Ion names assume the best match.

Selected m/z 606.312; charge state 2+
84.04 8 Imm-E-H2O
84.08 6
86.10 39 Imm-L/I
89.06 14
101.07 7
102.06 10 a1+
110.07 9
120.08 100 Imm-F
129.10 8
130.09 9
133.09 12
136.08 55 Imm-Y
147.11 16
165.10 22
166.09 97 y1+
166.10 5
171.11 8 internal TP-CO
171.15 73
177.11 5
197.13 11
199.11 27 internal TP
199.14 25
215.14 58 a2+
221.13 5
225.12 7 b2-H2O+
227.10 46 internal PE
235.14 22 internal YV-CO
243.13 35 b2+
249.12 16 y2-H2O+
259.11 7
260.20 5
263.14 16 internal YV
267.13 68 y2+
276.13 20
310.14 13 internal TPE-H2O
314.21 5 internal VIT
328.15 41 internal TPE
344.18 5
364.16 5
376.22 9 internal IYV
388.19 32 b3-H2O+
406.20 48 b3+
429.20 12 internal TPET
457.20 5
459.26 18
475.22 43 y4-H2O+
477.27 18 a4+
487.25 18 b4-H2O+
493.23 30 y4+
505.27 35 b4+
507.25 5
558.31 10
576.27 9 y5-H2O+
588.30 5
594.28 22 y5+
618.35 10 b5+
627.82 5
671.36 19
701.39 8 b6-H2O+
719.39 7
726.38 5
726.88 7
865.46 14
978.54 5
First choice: EIYVITPETF
Probability correct: 99%
Alternative assignments: none found
Modifications: none
Molecular formula: C58H86N10O18
Intensity explained: 72%
Bond coverage: 7 of 9
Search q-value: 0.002
From protein: ATP synthase peripheral stalk subunit b, mitochondrial (ATP5PB, P13619)
Location: 91-100
Measured neutral mass: 1210.609 Da
Specificity: one end was not made by the enzyme
Stretches of unproven order: E1-I2, P7-E8

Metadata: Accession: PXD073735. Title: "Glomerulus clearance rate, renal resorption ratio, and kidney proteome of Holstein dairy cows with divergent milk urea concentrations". The sample was sourced from Bos taurus. Recorded for this sample: strain: German Holstein; material: kidney cortex and medulla; medium: total mixed ration, 15% crude protein. Digestion: trypsin. Acquired on Q Exactive HF.